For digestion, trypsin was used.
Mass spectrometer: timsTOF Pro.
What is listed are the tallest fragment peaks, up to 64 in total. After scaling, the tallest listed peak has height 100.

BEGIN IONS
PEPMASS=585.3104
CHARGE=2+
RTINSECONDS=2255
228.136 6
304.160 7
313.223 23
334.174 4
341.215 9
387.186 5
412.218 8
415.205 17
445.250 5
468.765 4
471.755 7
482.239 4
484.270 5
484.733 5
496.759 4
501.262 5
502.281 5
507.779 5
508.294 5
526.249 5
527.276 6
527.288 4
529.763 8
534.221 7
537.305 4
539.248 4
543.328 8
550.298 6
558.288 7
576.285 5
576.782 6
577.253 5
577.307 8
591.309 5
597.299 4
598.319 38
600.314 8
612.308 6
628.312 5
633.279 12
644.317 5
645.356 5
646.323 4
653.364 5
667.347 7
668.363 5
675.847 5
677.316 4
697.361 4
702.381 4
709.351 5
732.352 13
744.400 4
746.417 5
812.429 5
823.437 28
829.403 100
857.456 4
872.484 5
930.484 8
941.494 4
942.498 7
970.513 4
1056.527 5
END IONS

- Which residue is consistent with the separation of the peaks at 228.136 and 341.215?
  Subtraction gives 113.079, which matches the residue mass of leucine or isoleucine (L/I) (113.084).

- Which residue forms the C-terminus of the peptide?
  Arginine [R].

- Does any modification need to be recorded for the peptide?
  No modification to report.

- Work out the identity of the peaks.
  b3 (228.136), y2 (304.160), a4 (313.223), b4 (341.215), y7 2+ (415.205), y8 2+ (471.755), int PVVDD (526.249), y4 (534.221), y5 (633.279), y6 (732.352), y7 (829.403), y8 (942.498), y10 (1056.527)

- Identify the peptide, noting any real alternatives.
  1. IGGIPVVDDER, 0.99

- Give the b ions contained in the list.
  b3 and b4.

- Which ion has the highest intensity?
  The m/z 829.403 peak is y7, meaning the last 7 residues (PVVDDER), charge 1+.

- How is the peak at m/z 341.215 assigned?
  mz=341.215; ion=b4; description=the first 4 residues (IGGI), charge 1+